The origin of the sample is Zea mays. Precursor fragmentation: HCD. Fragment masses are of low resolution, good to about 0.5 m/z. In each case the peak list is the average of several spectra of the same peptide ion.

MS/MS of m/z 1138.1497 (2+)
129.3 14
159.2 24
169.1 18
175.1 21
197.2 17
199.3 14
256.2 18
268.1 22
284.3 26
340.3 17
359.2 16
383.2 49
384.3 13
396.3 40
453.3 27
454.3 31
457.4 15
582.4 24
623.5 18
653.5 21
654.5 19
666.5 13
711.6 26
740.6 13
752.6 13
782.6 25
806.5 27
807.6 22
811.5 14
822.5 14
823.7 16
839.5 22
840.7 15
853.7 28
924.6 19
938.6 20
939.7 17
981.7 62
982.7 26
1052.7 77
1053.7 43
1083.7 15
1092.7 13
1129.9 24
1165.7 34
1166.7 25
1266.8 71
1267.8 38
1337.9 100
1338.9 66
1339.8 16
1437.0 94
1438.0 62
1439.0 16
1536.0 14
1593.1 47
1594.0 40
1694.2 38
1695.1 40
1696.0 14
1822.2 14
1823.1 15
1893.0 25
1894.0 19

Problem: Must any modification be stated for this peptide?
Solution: None to report.

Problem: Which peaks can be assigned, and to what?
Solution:
  175.1 y1+
  256.2 a2+
  284.3 b2+
  359.2 y3+
  383.2 b3+
  384.3 b3+ 13C
  454.3 b4+
  582.4 b5+
  654.5 y6+
  666.5 b6-NH3+
  711.6 y7+
  740.6 b7+
  782.6 y8+
  811.5 a8+
  822.5 b8-NH3+
  839.5 b8+
  840.7 b8+ 13C
  853.7 y9+
  924.6 y10+
  938.6 b9+
  981.7 y11+
  982.7 y11+ 13C
  1052.7 y12+
  1053.7 y12+ 13C
  1092.7 b11-H2O+
  1165.7 y13+
  1166.7 y13+ 13C
  1266.8 y14+
  1267.8 y14+ 13C
  1337.9 y15+
  1338.9 y15+ 13C
  1437.0 y16+
  1438.0 y16+ 13C
  1536.0 y17+
  1593.1 y18+
  1594.0 y18+ 13C
  1694.2 y19+
  1695.1 y19+ 13C
  1822.2 y20+
  1823.1 y20+ 13C

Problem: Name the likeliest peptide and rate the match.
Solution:
1) WPVAQTGVVATIAGAAAGPVVALR - confident, 99%

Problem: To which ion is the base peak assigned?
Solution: Peak at m/z 1337.9, assigned y15+: the last 15 residues (ATIAGAAAGPVVALR), charge 1+.

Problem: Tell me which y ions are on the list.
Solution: y1, y3, y6, y7, y8, y9, y10, y11, y12, y13, y14, y15, y16, y17, y18, y19 and y20.

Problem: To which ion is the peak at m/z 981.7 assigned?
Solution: At m/z 981.7: y11+, corresponding to the last 11 residues (GAAAGPVVALR), charge 1+.

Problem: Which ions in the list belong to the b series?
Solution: b2, b3, b4, b5, b7, b8 and b9.